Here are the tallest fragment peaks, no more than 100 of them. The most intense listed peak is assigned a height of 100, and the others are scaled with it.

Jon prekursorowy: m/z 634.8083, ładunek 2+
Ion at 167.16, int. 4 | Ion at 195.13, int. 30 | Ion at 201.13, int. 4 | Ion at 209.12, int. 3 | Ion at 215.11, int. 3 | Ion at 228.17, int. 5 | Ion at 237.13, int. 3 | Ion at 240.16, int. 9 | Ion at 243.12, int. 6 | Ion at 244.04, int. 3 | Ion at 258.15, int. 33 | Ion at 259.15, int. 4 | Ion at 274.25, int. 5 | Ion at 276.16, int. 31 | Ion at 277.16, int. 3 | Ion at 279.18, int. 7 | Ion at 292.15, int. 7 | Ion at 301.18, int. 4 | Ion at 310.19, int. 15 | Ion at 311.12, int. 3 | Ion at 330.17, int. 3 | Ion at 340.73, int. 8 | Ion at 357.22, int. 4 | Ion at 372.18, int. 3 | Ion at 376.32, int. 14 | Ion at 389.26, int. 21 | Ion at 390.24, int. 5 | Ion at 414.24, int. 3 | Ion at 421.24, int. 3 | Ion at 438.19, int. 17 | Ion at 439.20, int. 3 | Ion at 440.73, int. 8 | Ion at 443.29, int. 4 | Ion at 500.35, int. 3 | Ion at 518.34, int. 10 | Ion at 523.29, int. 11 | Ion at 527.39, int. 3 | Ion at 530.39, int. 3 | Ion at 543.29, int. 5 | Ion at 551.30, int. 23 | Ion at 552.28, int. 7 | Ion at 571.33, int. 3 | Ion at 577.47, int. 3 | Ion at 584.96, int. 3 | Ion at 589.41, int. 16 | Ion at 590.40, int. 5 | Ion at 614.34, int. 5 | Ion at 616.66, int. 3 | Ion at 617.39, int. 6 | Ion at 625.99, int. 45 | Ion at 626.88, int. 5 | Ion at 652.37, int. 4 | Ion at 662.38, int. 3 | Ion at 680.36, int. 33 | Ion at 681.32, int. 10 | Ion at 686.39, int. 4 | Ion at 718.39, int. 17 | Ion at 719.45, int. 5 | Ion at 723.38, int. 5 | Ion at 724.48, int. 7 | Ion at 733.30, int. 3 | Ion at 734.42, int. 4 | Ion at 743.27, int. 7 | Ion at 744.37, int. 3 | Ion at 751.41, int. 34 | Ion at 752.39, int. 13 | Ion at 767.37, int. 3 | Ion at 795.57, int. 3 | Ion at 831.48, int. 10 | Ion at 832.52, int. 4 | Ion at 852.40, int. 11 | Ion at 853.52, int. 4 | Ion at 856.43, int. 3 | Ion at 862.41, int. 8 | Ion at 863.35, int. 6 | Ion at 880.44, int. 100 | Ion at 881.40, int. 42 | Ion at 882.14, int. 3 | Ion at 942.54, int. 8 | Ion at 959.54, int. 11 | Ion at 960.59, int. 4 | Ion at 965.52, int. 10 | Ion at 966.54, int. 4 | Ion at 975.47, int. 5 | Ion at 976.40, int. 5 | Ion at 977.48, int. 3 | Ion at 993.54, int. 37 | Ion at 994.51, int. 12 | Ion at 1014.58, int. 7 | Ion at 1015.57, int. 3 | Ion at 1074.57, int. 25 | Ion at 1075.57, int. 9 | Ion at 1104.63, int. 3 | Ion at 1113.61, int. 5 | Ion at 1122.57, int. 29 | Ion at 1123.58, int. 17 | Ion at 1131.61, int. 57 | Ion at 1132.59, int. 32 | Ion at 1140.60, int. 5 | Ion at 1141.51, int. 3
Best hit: HGDQIEAEIEK (confidence 0.99)
Molecular formula: C53H85N15O21
Precursor mass error: -1.9 ppm
Matched intensity: 83%
Peaks accounted for:
- 880.44: b8
- 1131.61: y10
- 625.99: precursor-H2O++
- 881.40: b8 13C
- 993.54: b9
- 751.41: b7
- 680.36: b6
- 258.15: y2-H2O
- 1132.59: y10 13C
- 276.16: y2
- 195.13: b2
- 1122.57: b10
- 1074.57: y9
- 551.30: b5
- 389.26: y3
- 718.39: y6
- 1123.58: b10 13C
- 438.19: b4
- 589.41: y5
- 310.19: b3
- 376.32: b7++
- 752.39: b7 13C
- 994.51: b9 13C
- 523.29: a5
- 959.54: y8
- 852.40: a8
- 965.52: a9
- 518.34: y4
- 831.48: y7
- 681.32: b6 13C
- 1075.57: y9 13C
- 340.73: b6++
- 942.54: y8-NH3
- 862.41: b8-H2O
- 552.28: b5 13C
- 292.15: b3-H2O
- 590.40: y5 13C
- 1113.61: y10-H2O
- 723.38: a7
- 976.40: b9-NH3
- 719.45: y6 13C
- 390.24: y3 13C
- 975.47: b9-H2O
- 734.42: b7-NH3
- 960.59: y8 13C
- 832.52: y7 13C
- 652.37: a6
- 167.16: a2
- 500.35: y4-H2O
- 977.48: b9-NH3 13C
- 733.30: b7-H2O
- 439.20: b4 13C
- 421.24: b4-NH3
- 571.33: y5-H2O
- 1104.63: b10-H2O
- 662.38: b6-H2O

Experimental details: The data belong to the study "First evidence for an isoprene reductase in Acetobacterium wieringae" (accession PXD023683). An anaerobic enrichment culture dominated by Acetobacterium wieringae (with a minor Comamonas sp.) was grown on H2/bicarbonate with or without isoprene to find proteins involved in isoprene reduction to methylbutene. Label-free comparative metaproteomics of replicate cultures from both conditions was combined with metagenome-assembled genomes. Experimental condition: organism: enrichment culture (Acetobacterium wieringae and Comamonas sp.); material: cells; medium: H2/bicarbonate minimal medium; treatment: isoprene; time: 10 days. Enzyme used for proteolysis: trypsin. Precursors were fragmented using HCD; instrument: Orbitrap Fusion Lumos. MS2 resolution: low (0.5 m/z tolerance).